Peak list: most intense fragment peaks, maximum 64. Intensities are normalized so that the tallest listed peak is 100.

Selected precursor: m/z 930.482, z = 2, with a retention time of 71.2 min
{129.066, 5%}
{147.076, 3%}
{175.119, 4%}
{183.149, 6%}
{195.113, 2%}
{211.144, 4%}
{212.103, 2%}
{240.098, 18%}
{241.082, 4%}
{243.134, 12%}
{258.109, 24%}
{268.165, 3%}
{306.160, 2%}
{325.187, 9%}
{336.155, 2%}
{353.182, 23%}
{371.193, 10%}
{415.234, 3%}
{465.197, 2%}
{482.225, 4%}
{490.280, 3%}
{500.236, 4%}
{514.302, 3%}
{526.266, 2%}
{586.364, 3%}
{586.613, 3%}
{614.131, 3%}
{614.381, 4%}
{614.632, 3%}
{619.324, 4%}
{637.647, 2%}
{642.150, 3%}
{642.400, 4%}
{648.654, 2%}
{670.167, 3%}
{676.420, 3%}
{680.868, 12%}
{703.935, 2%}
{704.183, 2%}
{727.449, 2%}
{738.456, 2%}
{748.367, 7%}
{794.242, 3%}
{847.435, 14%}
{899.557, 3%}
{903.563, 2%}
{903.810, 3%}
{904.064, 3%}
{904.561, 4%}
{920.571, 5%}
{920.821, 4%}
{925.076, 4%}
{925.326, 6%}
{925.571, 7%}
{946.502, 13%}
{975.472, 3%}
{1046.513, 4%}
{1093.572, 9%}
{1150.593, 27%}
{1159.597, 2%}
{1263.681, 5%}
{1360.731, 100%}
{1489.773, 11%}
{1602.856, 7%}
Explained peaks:
175.119: y1
306.160: y2
490.280: y4
619.324: y5
748.367: y6
847.435: y7
946.502: y8
1093.572: y9
1150.593: y10
1263.681: y11
1360.731: y12
680.868: y12(2+)
1489.773: y13
1602.856: y14
258.109: b2
371.193: b3
500.236: b4
240.098: b2-H2O
241.082: b2-NH3
353.182: b3-H2O
482.225: b4-H2O
183.149: internal PL-CO
211.144: internal PL
243.134: internal LE
268.165: internal PLG
415.234: internal PLGF
514.302: internal PLGFV
Match: EQLEPLGFVVEEALMR - 99%
Mods: none
Bonds covered: 13 of 15
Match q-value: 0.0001
Protein match: Slr1768 protein (slr1768, P73049)

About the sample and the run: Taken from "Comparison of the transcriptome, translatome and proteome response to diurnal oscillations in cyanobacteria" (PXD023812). Sample organism: Synechocystis sp. PCC 6803 substr. GT-I. Sample conditions: strain: PCC 6803 substrain GT-I; material: cells; medium: BG-11; setting: turbidostat photobioreactor, artificial day-night light regime, 7% CO2. The protease here was trypsin. Spectra from Q Exactive HF, fragmentation method HCD.